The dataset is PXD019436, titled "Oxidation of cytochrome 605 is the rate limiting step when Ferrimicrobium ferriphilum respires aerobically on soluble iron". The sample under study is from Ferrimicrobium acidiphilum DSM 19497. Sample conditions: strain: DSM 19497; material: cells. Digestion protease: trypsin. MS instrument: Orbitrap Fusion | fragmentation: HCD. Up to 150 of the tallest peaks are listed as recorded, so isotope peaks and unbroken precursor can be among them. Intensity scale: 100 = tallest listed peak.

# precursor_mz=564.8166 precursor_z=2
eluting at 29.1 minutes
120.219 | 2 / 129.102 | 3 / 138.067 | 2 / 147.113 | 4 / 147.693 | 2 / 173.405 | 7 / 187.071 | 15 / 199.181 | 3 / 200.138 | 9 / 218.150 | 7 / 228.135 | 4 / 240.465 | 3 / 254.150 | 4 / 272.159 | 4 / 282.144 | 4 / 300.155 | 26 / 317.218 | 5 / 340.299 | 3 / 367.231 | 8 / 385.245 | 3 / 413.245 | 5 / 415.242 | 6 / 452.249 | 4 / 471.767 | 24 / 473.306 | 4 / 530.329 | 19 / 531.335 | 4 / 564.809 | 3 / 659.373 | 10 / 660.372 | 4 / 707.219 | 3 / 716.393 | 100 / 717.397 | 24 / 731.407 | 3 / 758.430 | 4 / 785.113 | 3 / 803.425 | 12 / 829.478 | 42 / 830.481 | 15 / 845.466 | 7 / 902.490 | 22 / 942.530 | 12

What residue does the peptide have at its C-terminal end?
That is lysine (K).

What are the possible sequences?
Q(+0.98)GLLGEGGVVAK
Posterior probability: 99%
Other candidates: nothing close

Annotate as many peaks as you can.
129.102: y1-18
147.113: y1
187.071: b2
200.138: y2-18
218.150: y2
272.159: a3
282.144: b3-18
300.155: b3
317.218: y3
415.242: y9^2+
452.249: b5-18
473.306: y5
530.329: y6
531.335: y6 M+1
659.373: y7
660.372: y7 M+1
716.393: y8
717.397: y8 M+1
829.478: y9
830.481: y9 M+1

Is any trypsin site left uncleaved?
Count: 0.